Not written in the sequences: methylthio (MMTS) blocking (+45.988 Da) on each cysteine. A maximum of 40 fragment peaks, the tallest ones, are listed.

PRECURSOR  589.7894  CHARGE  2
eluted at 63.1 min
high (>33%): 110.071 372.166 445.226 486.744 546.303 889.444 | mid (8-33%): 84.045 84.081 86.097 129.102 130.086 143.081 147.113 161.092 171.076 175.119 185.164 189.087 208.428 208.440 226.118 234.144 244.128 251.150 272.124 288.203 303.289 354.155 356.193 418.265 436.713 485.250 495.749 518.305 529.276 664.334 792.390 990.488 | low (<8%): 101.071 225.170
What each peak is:
ion	m/z
y1	147.113
y2	234.144
y4	418.265
y6	664.334
y7	792.390
y8	889.444
y8^2	445.226
y9	990.488
y9^2	495.749
b2	189.087
y1-H2O	129.102
y1-NH3	130.086
y8-NH3^2	436.713
y9-H2O^2	486.744
b2-H2O	171.076
b3-H2O	272.124
a2	161.092
internal PQ	226.118
immonium Q-NH3	84.045
immonium K-NH3	84.081
immonium L/I	86.097
immonium Q	101.071
Best hit: TSTPQMDALSK
Conf.: 99%
Molecular formula: C48H83N13O19S
Monoisotopic mass: 1177.5649 Da
Precursor mass error: -0.5 ppm
Share of listed intensity explained: 56%
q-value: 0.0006
Species: Mus musculus
Observed mass: 1177.564 Da

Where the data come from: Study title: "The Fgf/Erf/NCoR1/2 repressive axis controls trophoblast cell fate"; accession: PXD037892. Material from Mus musculus was analysed. Conditions of this sample: strain: TSGFP trophoblast stem cell line; material: trophoblast stem cells; genotype: Tbl1x-3xFlag overexpression; treatment: PD0325901; dose: 3 µM; extract: anti-FLAG co-immunoprecipitation of nuclear extract, on-bead digest; method: Q Exactive HF. The proteins had been digested by trypsin. Ions fragmented via HCD.